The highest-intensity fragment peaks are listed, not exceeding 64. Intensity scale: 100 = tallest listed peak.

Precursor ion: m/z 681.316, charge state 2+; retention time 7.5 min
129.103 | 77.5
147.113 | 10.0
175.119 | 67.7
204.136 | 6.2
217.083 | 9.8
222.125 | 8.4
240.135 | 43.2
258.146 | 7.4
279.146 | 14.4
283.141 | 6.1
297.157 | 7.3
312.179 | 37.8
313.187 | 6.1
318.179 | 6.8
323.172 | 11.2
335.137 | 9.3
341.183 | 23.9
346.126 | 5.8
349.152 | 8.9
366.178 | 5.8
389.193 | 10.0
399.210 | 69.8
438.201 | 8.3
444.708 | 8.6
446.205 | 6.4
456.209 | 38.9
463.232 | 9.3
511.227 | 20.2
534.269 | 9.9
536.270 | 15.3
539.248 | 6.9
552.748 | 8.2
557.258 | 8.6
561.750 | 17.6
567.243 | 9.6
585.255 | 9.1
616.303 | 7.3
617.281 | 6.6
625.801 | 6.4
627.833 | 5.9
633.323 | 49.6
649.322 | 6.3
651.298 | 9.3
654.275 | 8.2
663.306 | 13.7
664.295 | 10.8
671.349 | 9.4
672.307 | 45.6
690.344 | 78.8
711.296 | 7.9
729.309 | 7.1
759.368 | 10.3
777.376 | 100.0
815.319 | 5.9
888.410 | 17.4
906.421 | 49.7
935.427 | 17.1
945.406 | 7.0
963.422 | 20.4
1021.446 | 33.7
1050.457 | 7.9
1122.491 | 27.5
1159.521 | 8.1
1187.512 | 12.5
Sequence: (pyro)-QKTDESGPHSHR
Confidence: 0.99
Formula: C55H84N20O21
Theoretical neutral mass: 1360.6120 Da
Bond coverage: 11 of 11
From protein: Dipeptidyl peptidase 9 (DPP9, Q86TI2)
Position in protein: 60-71
Protein's organism: Homo sapiens
Measured neutral mass: 1360.617 Da
What each peak is: 777.376 = y7 | 690.344 = y6 | 399.210 = y3 | 175.119 = y1 | 906.421 = y8 | 633.323 = y5 | 672.307 = parent-H2O++ | 240.135 = b2 | 456.209 = b4 | 312.179 = y2 | 1021.446 = y9 | 1122.491 = y10 | 341.183 = b3 | 963.422 = b9 | 511.227 = y9++ | 561.750 = y10++ | 888.410 = y8-H2O | 935.427 = a9 | 536.270 = y4 | 1187.512 = b11 | 323.172 = b3-H2O | 759.368 = y7-H2O | 389.193 = y7++ | 217.083 = int TD | 567.243 = b5-H2O | 585.255 = b5 | 557.258 = a5 | 444.708 = y8-H2O++ | 222.125 = b2-H2O | 438.201 = b4-H2O | 552.748 = y10-H2O++ | 654.275 = b6-H2O | 1159.521 = a11 | 1050.457 = b10 | 711.296 = b7-H2O | 616.303 = y5-NH3 | 729.309 = b7 | 945.406 = b9-H2O | 617.281 = y11-NH3++ | 625.801 = y11++ | 313.187 = a3 | 346.126 = int TDE

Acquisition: Species sampled: Homo sapiens. The sample: clinical group: histologically normal; time: adult; material: natural killer cells; extract: basic reversed-phase peptide fractionation; method: basic reversed-phase fractionation, LTQ Orbitrap Elite; fraction: 05. Spectra were acquired by HCD fragmentation.